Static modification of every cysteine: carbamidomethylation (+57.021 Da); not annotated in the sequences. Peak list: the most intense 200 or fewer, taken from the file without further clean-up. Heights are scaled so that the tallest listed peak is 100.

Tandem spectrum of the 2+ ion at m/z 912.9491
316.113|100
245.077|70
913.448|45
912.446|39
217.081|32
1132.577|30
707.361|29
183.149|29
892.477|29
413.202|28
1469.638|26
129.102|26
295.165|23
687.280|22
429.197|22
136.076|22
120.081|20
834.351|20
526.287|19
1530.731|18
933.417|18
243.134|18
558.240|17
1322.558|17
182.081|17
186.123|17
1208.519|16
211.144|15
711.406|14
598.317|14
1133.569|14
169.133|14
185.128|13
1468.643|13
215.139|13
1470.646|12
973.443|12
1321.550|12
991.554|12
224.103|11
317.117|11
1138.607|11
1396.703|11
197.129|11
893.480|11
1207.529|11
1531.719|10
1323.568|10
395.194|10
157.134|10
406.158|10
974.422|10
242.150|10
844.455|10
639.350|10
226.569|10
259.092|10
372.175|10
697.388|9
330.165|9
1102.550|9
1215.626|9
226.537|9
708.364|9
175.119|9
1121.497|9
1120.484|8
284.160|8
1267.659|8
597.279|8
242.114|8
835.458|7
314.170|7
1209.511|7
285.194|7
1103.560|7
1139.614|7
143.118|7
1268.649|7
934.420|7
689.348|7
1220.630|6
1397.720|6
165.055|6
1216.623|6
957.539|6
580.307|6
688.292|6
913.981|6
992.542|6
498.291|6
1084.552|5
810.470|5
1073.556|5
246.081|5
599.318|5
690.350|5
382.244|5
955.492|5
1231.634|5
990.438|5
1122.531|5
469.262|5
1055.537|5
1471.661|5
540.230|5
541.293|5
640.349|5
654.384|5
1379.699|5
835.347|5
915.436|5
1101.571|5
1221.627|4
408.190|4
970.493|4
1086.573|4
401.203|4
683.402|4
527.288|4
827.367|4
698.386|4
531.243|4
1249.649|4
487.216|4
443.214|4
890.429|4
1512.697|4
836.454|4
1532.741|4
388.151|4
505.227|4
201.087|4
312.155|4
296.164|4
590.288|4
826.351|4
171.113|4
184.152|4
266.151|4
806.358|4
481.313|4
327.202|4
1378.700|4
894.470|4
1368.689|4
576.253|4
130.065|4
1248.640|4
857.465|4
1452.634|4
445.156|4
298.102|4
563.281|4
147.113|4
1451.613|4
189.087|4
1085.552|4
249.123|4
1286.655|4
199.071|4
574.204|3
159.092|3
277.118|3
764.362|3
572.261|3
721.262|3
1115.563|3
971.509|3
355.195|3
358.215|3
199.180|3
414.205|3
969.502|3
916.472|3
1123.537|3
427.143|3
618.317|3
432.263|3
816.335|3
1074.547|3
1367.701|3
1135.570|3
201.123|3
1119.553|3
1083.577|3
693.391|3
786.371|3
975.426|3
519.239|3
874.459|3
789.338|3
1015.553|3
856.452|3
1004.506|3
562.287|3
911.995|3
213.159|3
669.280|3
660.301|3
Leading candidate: DEALEEFVGKPVSEIY, high
Calculated mass: 1823.8829 Da
Error: +0.4 ppm
Matched intensity: 49%
Bonds covered: 11 of 15
Taxon: Fervidobacterium pennivorans
Residues whose order the peaks leave open: D1-E2, P11-E14
Ions assigned: 316.11 -> b3 | 245.08 -> b2 | 217.08 -> a2 | 707.36 -> y6 | 892.48 -> y8 | 413.20 -> int PVSE | 295.17 -> y2 | 687.28 -> b6 | 429.20 -> b4 | 136.08 -> imm(Y) | 120.08 -> imm(F) | 834.35 -> b7 | 526.29 -> int PVSEI | 1530.73 -> b14 | 933.42 -> b8 | 243.13 -> int LE | 558.24 -> b5 | 182.08 -> y1 | 186.12 -> int GK | 169.13 -> int PV-CO | 185.13 -> int AL | 215.14 -> int LE-CO | 991.55 -> y9 | 317.12 -> b3 M+1 | 1138.61 -> y10 | 1396.70 -> y12 | 197.13 -> int PV | 893.48 -> y8 M+1 | 157.13 -> int AL-CO | 406.16 -> int EEF | 259.09 -> int EE | 372.18 -> int LEE | 330.17 -> int SEI | 708.36 -> y6 M+1 | 284.16 -> int PVS | 1267.66 -> y11 | 835.46 -> y7 | 314.17 -> int EAL | 285.19 -> int VGK | 1139.61 -> y10 M+1 | 934.42 -> b8 M+1 | 689.35 -> y6-H2O | 246.08 -> b2 M+1 | 690.35 -> y6-H2O M+1 | 382.24 -> int VGKP | 990.44 -> b9 | 540.23 -> b5-H2O | 1379.70 -> y12-H2O M+1 | 835.35 -> b7 M+1 | 401.20 -> a4 | 527.29 -> int PVSEI M+1 | 1249.65 -> y11-H2O | 443.21 -> int EALE | 836.45 -> y7 M+1 | 388.15 -> int EEF-H2O | 505.23 -> int EEFV | 201.09 -> int EA | 312.16 -> int SEI-H2O | 266.15 -> int PVS-H2O | 806.36 -> a7 | 1378.70 -> y12-H2O | 298.10 -> b3-H2O | 249.12 -> int EF-CO | 277.12 -> int EF | 414.21 -> int PVSE M+1 | 432.26 -> int FVGK | 816.34 -> b7-H2O | 874.46 -> y8-H2O | 669.28 -> b6-H2O

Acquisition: Source organism: Fervidobacterium pennivorans DSM 9078. The sample: strain: DSM 9078; genome: CP003260. The proteins were cleaved with trypsin. Source instrument: Orbitrap Exploris 480.